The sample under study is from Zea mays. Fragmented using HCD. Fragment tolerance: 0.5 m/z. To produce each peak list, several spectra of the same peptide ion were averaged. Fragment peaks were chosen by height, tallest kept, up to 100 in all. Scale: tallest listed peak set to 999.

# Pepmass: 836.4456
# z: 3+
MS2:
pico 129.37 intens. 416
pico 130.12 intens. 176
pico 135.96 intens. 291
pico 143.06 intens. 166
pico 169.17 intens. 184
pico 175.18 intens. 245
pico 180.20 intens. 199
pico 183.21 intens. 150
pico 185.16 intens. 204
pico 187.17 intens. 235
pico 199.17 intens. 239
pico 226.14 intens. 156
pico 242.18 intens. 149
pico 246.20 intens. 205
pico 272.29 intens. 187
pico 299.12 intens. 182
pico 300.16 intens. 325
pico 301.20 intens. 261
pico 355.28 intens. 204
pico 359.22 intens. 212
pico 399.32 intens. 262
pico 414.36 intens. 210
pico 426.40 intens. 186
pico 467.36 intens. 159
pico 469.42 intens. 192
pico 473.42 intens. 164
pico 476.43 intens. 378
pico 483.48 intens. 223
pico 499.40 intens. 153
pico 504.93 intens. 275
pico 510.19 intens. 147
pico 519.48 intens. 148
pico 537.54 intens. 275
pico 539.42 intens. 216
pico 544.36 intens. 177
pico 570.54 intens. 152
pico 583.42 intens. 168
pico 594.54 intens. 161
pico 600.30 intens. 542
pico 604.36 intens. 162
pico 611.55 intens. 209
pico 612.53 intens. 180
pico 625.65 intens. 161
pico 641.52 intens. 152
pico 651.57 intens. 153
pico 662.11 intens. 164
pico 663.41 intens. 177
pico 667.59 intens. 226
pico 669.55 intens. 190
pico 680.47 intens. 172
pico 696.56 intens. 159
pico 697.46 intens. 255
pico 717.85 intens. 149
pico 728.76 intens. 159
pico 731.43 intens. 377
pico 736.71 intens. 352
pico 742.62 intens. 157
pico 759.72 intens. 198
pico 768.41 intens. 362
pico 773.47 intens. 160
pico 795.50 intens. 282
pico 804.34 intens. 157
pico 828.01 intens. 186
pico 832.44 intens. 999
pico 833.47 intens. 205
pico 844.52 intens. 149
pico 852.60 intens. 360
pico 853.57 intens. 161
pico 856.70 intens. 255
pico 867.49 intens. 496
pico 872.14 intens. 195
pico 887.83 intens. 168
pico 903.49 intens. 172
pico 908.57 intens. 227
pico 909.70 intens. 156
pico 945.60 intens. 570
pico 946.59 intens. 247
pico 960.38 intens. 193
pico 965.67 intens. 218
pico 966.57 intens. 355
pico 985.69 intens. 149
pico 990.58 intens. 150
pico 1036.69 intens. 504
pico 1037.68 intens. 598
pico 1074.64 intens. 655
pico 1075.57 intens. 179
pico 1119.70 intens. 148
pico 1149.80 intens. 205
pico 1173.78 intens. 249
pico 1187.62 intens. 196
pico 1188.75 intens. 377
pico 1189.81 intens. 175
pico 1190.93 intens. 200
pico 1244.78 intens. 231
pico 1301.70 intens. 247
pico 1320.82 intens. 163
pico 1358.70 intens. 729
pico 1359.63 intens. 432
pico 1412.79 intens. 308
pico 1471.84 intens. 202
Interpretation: KPSVAAIQGLALGGGLELTMGC[+57.0215]HAR, probability 99%
Chemical formula: C107H183N33O32S2
Theoretical neutral mass: 2506.3148 Da
Cleavages seen: 19 of 24
Assignments: 175.18 (y1) | 226.14 (b2) | 242.18 (b5^2) | 246.20 (y2) | 272.29 (y4^2) | 473.42 (y8^2) | 483.48 (b10^2 or b5) | 594.54 (y10^2) | 600.30 (y5) | 651.57 (y12^2) | 667.59 (b7) | 717.85 (b16^2) | 731.43 (y6) | 736.71 (y14^2) | 795.50 (b8) | 832.44 (y7) | 833.47 (y7 iso1) | 852.60 (b9) | 853.57 (b9 iso1) | 945.60 (y8) | 946.59 (y8 iso1) | 965.67 (b10) | 1036.69 (b11) | 1074.64 (y9) | 1075.57 (y9 iso1) | 1149.80 (b12) | 1187.62 (y10) | 1188.75 (b13-H2O) | 1189.81 (b13-H2O iso1) | 1244.78 (y11) | 1301.70 (y12) | 1320.82 (b15) | 1358.70 (y13) | 1359.63 (y13 iso1) | 1471.84 (y14)